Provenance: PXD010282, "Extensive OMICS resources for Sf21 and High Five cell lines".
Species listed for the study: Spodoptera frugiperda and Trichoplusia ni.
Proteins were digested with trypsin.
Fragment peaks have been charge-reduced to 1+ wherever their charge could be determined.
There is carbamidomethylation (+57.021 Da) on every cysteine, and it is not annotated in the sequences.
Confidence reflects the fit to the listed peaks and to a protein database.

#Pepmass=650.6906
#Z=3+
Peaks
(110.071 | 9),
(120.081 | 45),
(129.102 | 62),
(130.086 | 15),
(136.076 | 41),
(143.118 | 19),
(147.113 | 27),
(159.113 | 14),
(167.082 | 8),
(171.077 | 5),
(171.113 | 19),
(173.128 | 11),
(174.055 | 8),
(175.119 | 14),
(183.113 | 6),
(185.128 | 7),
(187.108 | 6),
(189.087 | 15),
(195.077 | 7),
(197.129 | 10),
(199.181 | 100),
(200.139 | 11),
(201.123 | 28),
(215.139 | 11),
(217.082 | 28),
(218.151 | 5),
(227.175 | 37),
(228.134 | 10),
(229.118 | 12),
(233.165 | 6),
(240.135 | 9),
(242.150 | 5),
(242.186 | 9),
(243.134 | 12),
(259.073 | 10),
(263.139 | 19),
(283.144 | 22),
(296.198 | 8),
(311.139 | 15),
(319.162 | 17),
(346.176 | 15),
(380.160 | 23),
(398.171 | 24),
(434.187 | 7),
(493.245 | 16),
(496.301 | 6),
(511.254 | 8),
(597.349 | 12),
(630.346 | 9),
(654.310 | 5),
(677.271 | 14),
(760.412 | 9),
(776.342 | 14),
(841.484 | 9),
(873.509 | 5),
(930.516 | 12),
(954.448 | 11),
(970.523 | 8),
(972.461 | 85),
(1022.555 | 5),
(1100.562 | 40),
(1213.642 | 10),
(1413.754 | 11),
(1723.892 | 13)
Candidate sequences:
  IIFYSLIKPVVNEDGDK (99%)
Modifications: none
Calculated mass: 1949.0510 Da
Mass error: -0.5 ppm
Explained intensity: 66%
Bond coverage: 10 of 16
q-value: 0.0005
Peak identities: 120.081 imm. F, 129.102 y(1)-H2O, 130.086 y(1)-NH3, 136.076 imm. Y, 147.113 y(1), 173.128 internal SL-CO, 183.113 internal SL-H2O, 197.129 internal PV, 199.181 a(2), 201.123 internal SL, 227.175 b(2), 242.186 internal IK, 283.144 internal FY-CO, 296.198 internal PVV, 311.139 internal FY, 319.162 y(3), 380.160 y(7)-NH3²⁺, 398.171 internal FYS, 434.187 y(4), 511.254 internal IFYS, 654.310 internal PVVNED, 677.271 y(6), 776.342 y(7), 954.448 y(9)-H2O, 972.461 y(9), 1100.562 y(10), 1213.642 y(11), 1413.754 y(13), 1723.892 y(15)